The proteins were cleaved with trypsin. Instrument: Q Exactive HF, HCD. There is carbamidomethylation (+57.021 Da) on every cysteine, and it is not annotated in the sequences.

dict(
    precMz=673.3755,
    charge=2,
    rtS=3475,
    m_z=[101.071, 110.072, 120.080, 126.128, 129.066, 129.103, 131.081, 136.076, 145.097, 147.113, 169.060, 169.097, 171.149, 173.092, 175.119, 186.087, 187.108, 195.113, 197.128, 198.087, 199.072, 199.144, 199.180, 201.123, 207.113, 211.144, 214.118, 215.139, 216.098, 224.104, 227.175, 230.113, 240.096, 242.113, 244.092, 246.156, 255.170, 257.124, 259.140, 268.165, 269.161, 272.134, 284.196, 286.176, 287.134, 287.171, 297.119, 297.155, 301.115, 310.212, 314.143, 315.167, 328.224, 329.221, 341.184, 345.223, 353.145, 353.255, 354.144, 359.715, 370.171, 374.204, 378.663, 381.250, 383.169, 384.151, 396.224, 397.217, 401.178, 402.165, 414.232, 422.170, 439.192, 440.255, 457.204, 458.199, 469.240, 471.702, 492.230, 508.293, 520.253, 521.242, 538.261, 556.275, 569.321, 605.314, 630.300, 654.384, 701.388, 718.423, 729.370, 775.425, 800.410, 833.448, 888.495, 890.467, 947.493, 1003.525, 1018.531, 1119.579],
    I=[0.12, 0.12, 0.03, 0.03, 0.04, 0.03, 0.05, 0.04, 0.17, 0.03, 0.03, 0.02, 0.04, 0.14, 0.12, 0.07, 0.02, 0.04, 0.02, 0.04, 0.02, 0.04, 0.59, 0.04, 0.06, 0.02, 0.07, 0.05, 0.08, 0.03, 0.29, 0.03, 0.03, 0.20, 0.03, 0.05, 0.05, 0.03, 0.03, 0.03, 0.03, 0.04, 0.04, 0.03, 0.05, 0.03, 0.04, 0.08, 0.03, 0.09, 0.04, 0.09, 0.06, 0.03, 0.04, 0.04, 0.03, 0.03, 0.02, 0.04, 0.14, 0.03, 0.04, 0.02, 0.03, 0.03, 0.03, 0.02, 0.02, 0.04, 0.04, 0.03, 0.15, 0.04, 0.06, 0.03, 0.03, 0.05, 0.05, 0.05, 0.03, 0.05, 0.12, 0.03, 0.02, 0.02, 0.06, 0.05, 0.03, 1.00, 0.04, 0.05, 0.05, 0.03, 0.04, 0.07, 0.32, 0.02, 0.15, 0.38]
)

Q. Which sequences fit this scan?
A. IITAGGDPLYVAR
Est. probability: 99%
Alternative assignments: none found

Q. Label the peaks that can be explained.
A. int AG-CO at 101.071 | int AG at 129.066 | imm Y at 136.076 | int TA-CO at 145.097 | int TA at 173.092 | y_1+ at 175.119 | int AGG at 186.087 | int IT-H2O at 197.128 | a_2+ at 199.180 | int PL at 211.144 | int IT at 215.139 | b_2+ at 227.175 | int TAG at 230.113 | y_2+ at 246.156 | int ITA-H2O at 268.165 | int ITA at 286.176 | int TAGG at 287.134 | int AGGD at 301.115 | b_3-H2O+ at 310.212 | b_3+ at 328.224 | y_3+ at 345.223 | y_6++ at 359.715 | int PLY at 374.204 | b_4-H2O+ at 381.250 | y_6+ at 718.423 | y_7+ at 833.448 | y_8+ at 890.467 | y_9+ at 947.493 | y_10+ at 1018.531 | y_11+ at 1119.579

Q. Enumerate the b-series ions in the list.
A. b2 and b3.

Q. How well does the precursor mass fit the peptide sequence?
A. Error -2.7 ppm vs. calculated m/z 673.3774.